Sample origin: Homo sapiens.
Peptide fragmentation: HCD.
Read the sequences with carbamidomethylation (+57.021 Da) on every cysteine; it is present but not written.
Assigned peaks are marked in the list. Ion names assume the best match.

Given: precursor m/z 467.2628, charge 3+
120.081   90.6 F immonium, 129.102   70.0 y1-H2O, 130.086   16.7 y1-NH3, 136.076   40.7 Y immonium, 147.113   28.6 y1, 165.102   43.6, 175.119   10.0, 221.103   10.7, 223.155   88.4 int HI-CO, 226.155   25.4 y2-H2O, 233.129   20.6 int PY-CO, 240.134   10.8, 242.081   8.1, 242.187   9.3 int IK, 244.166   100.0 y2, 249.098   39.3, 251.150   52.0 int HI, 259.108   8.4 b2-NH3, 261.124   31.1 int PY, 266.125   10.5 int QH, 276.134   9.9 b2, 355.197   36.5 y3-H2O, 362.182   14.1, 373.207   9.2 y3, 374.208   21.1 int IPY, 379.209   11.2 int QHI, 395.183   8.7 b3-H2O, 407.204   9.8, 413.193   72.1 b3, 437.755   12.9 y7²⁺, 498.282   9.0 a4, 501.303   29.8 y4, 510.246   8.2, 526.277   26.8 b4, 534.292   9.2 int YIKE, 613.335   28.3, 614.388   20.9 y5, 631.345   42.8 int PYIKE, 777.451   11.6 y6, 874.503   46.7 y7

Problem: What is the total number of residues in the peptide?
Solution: 11 residues in total.

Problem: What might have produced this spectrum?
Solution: FQHIPYIKEPK
Reliability: 0.99

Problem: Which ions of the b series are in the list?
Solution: b2, b3 and b4.